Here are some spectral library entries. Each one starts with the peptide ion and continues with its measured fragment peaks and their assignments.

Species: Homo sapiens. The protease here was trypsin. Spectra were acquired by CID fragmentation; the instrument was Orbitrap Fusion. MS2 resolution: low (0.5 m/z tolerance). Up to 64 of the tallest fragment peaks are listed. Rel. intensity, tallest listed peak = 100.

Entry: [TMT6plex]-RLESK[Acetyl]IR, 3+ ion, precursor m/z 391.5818
144.1; 4 | 158.1; 4 | 175.1; 17 y1 | 193.7; 9 b1++ | 206.7; 7
218.1; 14 | 230.0; 10 | 248.2; 6 | 259.2; 5 | 265.0; 5
271.1; 4 | 272.0; 4 | 273.1; 4 | 285.1; 8 | 288.3; 28 y2
300.8; 17 | 314.7; 37 b3++ | 324.2; 5 | 326.9; 7 | 331.4; 18
344.4; 15 | 345.9; 7 | 351.9; 5 | 358.0; 14 | 359.8; 4
361.0; 4 | 363.3; 6 | 366.4; 48 | 369.2; 15 | 370.3; 6
371.8; 31 | 373.3; 11 | 374.1; 7 | 374.9; 9 | 376.0; 5
376.6; 6 | 377.6; 18 | 379.9; 10 | 381.5; 11 | 382.7; 17
385.7; 28 | 399.7; 4 | 413.9; 12 | 429.4; 16 | 434.5; 5
443.4; 52 b5++ | 452.1; 5 | 458.5; 21 y3 | 470.3; 11 | 482.3; 22
486.0; 38 | 488.0; 5 | 499.2; 4 | 500.0; 40 b6++ | 508.7; 100
523.7; 5 | 538.2; 7 | 545.4; 50 y4 | 549.5; 10 | 553.3; 7
578.6; 5 | 611.4; 6 | 656.4; 6 | 674.3; 4 y5
Reliability: 99%